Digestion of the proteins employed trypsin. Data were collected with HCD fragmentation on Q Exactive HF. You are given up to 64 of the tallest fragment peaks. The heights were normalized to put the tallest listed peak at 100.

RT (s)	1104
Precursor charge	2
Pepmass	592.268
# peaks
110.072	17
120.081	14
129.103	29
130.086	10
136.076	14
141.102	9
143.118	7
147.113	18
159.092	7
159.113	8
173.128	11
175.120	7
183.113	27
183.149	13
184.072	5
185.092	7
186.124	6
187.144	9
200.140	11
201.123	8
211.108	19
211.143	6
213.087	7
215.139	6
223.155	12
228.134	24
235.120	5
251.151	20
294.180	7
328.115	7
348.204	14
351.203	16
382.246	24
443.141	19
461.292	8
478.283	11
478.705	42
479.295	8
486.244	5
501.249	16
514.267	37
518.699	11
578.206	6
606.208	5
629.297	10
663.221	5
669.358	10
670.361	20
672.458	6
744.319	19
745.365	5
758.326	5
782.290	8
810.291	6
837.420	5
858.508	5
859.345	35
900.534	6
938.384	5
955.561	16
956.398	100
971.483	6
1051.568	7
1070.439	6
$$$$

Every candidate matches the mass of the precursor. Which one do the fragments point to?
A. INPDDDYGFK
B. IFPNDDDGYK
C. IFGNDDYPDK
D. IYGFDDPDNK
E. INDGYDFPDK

INPDDDYGFK (A).

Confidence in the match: 99%
Explained peaks:
ion	m/z
y1 +K	147.11
y2 +F	294.18
y3 +G	351.20
y4 +Y	514.27
y5 +D	629.30
y6 +D	744.32
y7 +D	859.35
y8 +P	956.40
y8^2	478.71
y9 +N	1070.44
b2 +IN	228.13
y1-18	129.10
y1-17	130.09
y8-18	938.38
b2-17	211.11
a2	200.14
internal PD-28	185.09
internal PD	213.09
internal PDD	328.12
internal PDDD	443.14
internal PDDDY	606.21
internal PDDDYG	663.22
imm(F)	120.08
imm(Y)	136.08